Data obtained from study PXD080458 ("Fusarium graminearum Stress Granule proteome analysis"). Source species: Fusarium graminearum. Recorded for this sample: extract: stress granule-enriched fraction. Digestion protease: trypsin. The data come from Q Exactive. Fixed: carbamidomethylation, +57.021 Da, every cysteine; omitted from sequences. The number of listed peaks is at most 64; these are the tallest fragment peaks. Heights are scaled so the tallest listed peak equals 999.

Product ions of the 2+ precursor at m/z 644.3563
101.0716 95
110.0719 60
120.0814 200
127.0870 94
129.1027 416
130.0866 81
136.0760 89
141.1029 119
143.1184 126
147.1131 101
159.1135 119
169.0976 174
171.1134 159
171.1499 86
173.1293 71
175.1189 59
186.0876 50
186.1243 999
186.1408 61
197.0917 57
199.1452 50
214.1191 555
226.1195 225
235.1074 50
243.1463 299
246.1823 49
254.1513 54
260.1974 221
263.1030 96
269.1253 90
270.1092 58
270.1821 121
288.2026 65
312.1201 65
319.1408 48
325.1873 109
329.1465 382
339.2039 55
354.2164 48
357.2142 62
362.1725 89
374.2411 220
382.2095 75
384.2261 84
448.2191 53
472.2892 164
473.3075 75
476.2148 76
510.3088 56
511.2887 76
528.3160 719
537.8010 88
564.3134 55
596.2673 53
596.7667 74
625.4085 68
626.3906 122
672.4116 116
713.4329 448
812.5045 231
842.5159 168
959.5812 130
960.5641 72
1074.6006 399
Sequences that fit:
* NVDFVGKPGNLK | 99%
Modifications: none
Calculated monoisotopic mass: 1286.6983 Da
Mass error: -0.2 ppm
Share of listed intensity explained: 60%
Cleavages seen: 8 of 11
From protein: Mitochondrial inner membrane protease ATP23 (FUG_LOCUS245026, A0A2H3FHR5)
Position in protein: 170-181
Precursor neutral mass: 1286.698 Da
Ions assigned: a2+ (186.1243), y5+ (528.3160), b2+ (214.1191), y7+ (713.4329), y1-H2O+ (129.1027), y10+ (1074.6006), b3+ (329.1465), y8+ (812.5045), y2+ (260.1974), y3+ (374.2411), imm F (120.0814), y1+ (147.1131), internal DF (263.1030), internal PGN (269.1253), internal VDF (362.1725), y10++ (537.8010), y1-NH3+ (130.0866), b4+ (476.2148), y5-NH3+ (511.2887), internal PGNL (382.2095), b3-NH3+ (312.1201), b2-NH3+ (197.0917), a4+ (448.2191), internal DF-CO (235.1074)